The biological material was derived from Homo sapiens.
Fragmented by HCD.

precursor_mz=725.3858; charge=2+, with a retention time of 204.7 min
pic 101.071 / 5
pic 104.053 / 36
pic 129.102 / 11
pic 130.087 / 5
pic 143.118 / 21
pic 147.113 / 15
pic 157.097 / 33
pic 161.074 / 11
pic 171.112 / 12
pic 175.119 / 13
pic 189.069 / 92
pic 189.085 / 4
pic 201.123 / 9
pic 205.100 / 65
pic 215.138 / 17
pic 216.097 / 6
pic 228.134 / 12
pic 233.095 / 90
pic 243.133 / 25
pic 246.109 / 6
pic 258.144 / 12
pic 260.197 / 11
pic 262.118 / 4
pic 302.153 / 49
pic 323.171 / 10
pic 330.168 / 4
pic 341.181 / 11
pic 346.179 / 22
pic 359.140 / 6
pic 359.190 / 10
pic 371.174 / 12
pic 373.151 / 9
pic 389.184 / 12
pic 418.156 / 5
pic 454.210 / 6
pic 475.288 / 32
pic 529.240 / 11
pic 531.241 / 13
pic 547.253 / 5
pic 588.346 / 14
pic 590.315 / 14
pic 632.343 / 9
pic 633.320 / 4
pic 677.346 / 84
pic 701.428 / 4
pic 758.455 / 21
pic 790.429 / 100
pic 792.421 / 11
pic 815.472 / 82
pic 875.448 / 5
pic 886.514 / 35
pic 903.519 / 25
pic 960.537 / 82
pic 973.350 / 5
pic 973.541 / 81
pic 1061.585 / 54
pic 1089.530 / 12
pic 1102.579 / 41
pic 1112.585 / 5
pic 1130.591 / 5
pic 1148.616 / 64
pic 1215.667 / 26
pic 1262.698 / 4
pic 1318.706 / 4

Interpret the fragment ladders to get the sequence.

For precursor m/z 725.3858 and charge 2+: neutral mass 1448.757 Da.

y series read C-terminus first; origin at water plus a proton (19.018):
y1 147.113: +128.095 = K
y2 260.197: +113.084 = L/I
y4 475.288: +215.091 = a gap that fits N + T, or Q + S (order open)
y5 590.315: +115.027 = D
y6 677.346: +87.031 = S
y7 790.429: +113.083 = L/I
y8 903.519: +113.090 = L/I
y9 960.537: +57.018 = G
y10 1061.585: +101.048 = T
y11 1148.616: +87.031 = S
Last y ion to MH+: 301.15 = a gap that this step does not resolve

In the b series, reading runs from the N-terminus and begins at a proton (1.007):
b2 189.069: +188.062 = a gap that fits G + M, or S + T (order open)
b3 302.153: +113.084 = L/I
b4 389.184: +87.031 = S
b6 547.253: +158.069 = a gap that fits A + S, or G + T (order open)

That gives [188.062 Da]LSTGLLSD[215.091 Da]LK; these steps do not settle the rest. Mass does not tell L from I, so L stands for either.

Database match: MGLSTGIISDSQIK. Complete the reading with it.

188.062: MG, 188.062 by calculation
215.091: SQ, 215.091 by calculation
Its calculated mass is 1448.754 Da, and the precursor gives 1448.757.

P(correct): 99%
Ions assigned: 147.113: y1; 260.197: y2; 475.288: y4; 590.315: y5; 677.346: y6; 790.429: y7; 903.519: y8; 960.537: y9; 1061.585: y10; 1148.616: y11; 189.069: b2; 302.153: b3; 389.184: b4; 547.253: b6; 129.102: y1-H2O; 130.087: y1-NH3; 371.174: b4-H2O; 529.240: b6-H2O; 161.074: a2; 143.118: internal GL-CO; 171.112: internal GL; 201.123: internal LS; 216.097: internal SQ; 246.109: internal STG; 258.144: internal GLS; 359.190: internal GLST; 418.156: internal SDSQ; 101.071: Q immonium; 104.053: M immonium